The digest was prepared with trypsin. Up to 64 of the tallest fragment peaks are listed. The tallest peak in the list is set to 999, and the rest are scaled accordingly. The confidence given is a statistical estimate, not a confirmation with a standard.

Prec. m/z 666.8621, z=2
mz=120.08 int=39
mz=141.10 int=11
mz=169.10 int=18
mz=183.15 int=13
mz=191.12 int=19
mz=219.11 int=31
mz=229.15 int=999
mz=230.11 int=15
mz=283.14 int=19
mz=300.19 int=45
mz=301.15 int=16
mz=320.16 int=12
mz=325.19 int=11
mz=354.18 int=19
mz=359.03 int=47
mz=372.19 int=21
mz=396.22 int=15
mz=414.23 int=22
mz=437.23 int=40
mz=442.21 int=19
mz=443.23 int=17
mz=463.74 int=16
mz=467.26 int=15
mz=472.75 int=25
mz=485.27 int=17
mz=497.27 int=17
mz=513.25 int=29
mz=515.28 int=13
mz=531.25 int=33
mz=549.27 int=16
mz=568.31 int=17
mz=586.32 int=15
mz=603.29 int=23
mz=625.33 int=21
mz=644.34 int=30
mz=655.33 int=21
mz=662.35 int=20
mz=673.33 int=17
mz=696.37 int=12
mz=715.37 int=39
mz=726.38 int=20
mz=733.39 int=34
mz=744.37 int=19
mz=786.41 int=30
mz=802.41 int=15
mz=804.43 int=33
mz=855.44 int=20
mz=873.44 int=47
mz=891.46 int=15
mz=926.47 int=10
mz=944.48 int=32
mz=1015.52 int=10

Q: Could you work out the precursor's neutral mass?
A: Computed: 1331.710 Da. Method: (m/z − 1.00728) × 2.

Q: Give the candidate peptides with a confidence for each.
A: FATASALAASAAAPL
How sure: secure
Lower-ranked matches: none found

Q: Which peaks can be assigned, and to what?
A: F immonium at 120.08, int(AP-28) at 141.10, int(AP) at 169.10, a2 at 191.12, b2 at 219.11, y2 at 229.15, int(ASA) at 230.11, y3 at 300.19, int(AASA) at 301.15, b3 at 320.16, b6-18 at 531.25, b6 at 549.27, b7-18 at 644.34, b7 at 662.35, b8-18 at 715.37, b8 at 733.39, b9-18 at 786.41, b9 at 804.43, b10-18 at 873.44, b10 at 891.46, b11-18 at 944.48, b12-18 at 1015.52

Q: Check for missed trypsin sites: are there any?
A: It has none.

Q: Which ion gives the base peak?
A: The m/z 229.15 peak is y2, meaning the last 2 residues (PL), charge 1+.

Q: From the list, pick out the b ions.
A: b2, b3, b6, b7, b8, b9 and b10.

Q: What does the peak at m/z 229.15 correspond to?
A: m/z 229.15, ion y2, the last 2 residues (PL), charge 1+.